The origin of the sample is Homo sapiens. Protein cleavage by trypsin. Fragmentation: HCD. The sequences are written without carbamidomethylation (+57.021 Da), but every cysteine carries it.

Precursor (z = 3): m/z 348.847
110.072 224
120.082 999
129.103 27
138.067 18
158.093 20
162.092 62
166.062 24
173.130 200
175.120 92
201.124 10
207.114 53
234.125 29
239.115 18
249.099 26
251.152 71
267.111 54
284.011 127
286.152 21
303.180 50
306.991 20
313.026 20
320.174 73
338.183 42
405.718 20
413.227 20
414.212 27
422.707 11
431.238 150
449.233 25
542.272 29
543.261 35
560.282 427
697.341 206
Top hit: FSLHEQQR (confidence 99%)
Modifications: none
Calculated mass: 1043.5148 Da
Explained intensity: 90%
Backbone bonds with an ion: 7 of 7
From protein: TBC1 domain family member 4 (TBC1D4, O60343)
Location: 229-236
Observed mass: 1043.519 Da
Order not shown by the fragments: none
Fragment assignments: 175.120 (y1+) | 303.180 (y2+) | 431.238 (y3+) | 560.282 (y4+) | 697.341 (y5+) | 405.718 (y6++) | 449.233 (y7++) | 158.093 (y1-NH3+) | 286.152 (y2-NH3+) | 413.227 (y3-H2O+) | 414.212 (y3-NH3+) | 542.272 (y4-H2O+) | 543.261 (y4-NH3+) | 234.125 (b4-H2O++) | 207.114 (a2+) | 173.130 (int. SL-CO) | 201.124 (int. SL) | 239.115 (int. HE-CO) | 249.099 (int. HE-H2O) | 251.152 (int. LH) | 267.111 (int. HE) | 320.174 (int. SLH-H2O) | 338.183 (int. SLH) | 110.072 (immonium H) | 120.082 (immonium F)